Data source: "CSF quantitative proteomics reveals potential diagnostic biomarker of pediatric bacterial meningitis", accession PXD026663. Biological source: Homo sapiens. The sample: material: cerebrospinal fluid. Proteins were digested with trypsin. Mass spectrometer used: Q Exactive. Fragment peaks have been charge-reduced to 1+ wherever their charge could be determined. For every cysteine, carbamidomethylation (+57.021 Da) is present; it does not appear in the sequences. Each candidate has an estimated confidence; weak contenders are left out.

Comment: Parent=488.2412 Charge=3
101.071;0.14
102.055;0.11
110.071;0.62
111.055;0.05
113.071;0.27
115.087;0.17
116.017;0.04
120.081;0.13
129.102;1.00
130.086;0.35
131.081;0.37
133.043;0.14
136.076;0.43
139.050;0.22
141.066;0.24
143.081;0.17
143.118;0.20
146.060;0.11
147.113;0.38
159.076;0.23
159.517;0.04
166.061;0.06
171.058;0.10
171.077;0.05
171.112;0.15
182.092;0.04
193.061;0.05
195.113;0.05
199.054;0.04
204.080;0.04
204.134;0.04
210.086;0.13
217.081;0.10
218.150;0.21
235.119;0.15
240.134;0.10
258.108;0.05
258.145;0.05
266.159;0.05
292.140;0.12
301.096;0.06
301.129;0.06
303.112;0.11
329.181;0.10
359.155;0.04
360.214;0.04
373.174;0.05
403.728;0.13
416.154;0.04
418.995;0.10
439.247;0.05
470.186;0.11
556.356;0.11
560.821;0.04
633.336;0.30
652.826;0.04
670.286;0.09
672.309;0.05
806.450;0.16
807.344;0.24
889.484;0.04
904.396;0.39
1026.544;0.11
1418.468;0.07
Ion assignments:
Q immonium	101.071
H immonium	110.071
y(1)-H2O	129.102
y(1)-NH3	130.086
a(2)	131.081
Y immonium	136.076
b(2)-H2O	141.066
y(1)	147.113
b(2)	159.076
y(2)	218.150
y(3)-NH3	329.181
int. DYH	416.154
y(5)	633.336
y(10)++	652.826
y(7)	889.484
y(8)	1026.544
Proposed peptide: GTDYHKQPW(kyn)QAK [85%] or another sequence or form [15%]
Precursor error: +1.2 ppm | Share of listed intensity explained: 48% | Cleavages seen: 6 of 11 | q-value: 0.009 | Protein match: Complement factor B (CFB, P00751) | Position in protein: 487-498 | Precursor neutral mass: 1461.702 Da